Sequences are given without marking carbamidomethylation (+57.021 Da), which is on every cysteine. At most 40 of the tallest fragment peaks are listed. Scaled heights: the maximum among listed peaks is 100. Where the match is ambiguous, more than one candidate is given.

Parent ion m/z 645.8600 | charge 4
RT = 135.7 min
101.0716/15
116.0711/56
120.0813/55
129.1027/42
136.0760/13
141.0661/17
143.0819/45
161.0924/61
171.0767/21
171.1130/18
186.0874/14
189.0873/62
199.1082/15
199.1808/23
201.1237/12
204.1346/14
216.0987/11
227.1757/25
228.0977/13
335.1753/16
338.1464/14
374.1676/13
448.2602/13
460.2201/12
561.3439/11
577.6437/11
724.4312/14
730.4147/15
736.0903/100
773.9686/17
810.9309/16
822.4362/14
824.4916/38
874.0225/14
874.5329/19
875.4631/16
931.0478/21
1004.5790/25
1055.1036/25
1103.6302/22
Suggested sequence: STGGAPTFNVTVTKTDKTLVLLMGK picked at isotope +1
Certainty: 90%
Formula: C114H195N29O36S
Theoretical neutral mass: 2578.4040 Da
Intensity explained: 74%
Cleavages seen: 13 of 24
Protein: Profilin-1 (PFN1, P07737)
Position in protein: 92-116
Protein's organism: Homo sapiens
Precursor neutral mass: 2579.411 Da (M+1 peak)
Ion assignments:
- 736.0903: y20+++
- 189.0873: b2
- 161.0924: a2
- 120.0813: imm F
- 129.1027: y1-H2O
- 824.4916: y15++
- 1055.1036: y19++
- 1004.5790: y18++
- 227.1757: LL internal
- 199.1808: LL-CO internal
- 1103.6302: y20++
- 931.0478: y17++
- 171.0767: b2-H2O
- 171.1130: PT-CO internal
- 773.9686: y14++
- 335.1753: y3
- 199.1082: PT internal
- 186.0874: GGA internal
- 724.4312: y13++
- 874.0225: y16++
- 204.1346: y2
- 374.1676: b5
- 448.2602: y4
- 228.0977: b3-H2O
- 460.2201: PTFN internal
- 201.1237: VT internal
- 561.3439: y5
- 216.0987: TGG internal

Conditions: The sample analysed here came from Homo sapiens. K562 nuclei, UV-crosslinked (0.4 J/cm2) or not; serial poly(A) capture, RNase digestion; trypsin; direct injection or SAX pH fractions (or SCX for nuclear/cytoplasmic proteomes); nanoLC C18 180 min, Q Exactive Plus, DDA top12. The sample: strain: K562; material: cytoplasmic fraction; extract: total protein; method: nanoLC-MS/MS Q Exactive Plus, data-dependent. Proteolysis was carried out with trypsin. Fragmentation technique: HCD.